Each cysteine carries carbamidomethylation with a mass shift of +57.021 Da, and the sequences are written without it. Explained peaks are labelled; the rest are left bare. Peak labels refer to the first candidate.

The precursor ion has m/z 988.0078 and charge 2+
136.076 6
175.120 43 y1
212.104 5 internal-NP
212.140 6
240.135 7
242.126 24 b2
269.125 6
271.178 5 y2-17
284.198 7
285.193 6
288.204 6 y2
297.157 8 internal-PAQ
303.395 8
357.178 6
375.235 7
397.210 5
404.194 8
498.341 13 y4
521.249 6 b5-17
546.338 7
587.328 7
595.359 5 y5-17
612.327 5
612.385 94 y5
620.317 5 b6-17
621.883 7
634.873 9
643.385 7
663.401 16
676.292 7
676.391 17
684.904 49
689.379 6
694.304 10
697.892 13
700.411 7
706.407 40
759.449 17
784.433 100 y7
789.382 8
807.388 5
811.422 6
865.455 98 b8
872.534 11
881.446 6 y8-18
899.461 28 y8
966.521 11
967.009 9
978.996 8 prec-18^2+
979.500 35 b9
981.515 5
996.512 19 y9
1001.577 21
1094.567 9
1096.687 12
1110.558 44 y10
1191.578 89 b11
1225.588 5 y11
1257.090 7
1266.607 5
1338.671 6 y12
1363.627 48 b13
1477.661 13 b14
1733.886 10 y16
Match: [Formyl]-GRPAQVLDNPDGDNPIIR (very likely, 85%) / something unlisted (long shot, 15%)
Modified residues: formylation on the N-terminus
Explained intensity: 64%
Backbone bonds with an ion: 11 of 17
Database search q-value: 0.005
Precursor neutral mass: 1974.001 Da
Residues whose order the peaks leave open: G1-R2, P3-V6, G12-D13, P15-I16

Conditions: organism=Methanococcus maripaludis. Cell pellets lysed in urea/thiourea, reduced with DTT, alkylated with iodoacetamide, trypsin digested, ZipTip C18 desalted; nanoLC on Acclaim PepMap C18 with label-free DDA on a Q Exactive HF via NanoMate. Experimental condition: strain: JJ (DSM 2067); genome: CP026606; material: cells; medium: McSe medium. Proteolysis was carried out with trypsin. The data were collected using HCD fragmentation.